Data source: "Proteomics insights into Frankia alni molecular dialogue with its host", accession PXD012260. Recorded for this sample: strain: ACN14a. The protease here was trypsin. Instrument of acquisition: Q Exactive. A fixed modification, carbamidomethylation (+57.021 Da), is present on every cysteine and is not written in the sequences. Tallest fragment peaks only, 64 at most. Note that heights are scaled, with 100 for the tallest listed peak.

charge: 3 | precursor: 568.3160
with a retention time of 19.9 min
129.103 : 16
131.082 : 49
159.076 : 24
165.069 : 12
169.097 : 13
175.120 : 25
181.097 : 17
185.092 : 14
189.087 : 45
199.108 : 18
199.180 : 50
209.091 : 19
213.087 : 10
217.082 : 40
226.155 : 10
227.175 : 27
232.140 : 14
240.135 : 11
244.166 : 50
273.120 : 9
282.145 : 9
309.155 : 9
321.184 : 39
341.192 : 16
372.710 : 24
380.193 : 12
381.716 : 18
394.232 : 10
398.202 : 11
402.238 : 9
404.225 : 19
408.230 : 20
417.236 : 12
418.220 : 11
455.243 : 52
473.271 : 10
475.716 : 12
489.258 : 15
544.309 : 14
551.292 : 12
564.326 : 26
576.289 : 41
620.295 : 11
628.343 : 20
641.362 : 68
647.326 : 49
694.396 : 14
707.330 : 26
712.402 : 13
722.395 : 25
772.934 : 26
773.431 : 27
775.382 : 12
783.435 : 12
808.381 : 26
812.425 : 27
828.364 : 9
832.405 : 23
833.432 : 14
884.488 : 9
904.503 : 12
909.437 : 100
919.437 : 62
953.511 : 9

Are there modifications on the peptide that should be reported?
None.

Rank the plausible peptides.
SAPARPAAPTAAPAASAPK
Probability: 0.99

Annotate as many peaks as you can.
[(244.166, "y2"), (402.238, "y4"), (473.271, "y5"), (544.309, "y6"), (641.362, "y7"), (321.184, "y7²⁺"), (712.402, "y8"), (783.435, "y9"), (884.488, "y10"), (772.934, "y17²⁺"), (159.076, "b2"), (722.395, "b8"), (129.103, "y1-H2O"), (226.155, "y2-H2O"), (309.155, "b4-H2O"), (131.082, "a2"), (694.396, "a8"), (240.135, "internal APA"), (398.202, "internal PAASA"), (564.326, "internal PARPAA"), (773.431, "y17²⁺ M+1")]

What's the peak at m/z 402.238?
The peak at m/z 402.238 is assigned to y4, which represents the last 4 residues (SAPK), charge 1+.

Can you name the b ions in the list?
b2 and b8.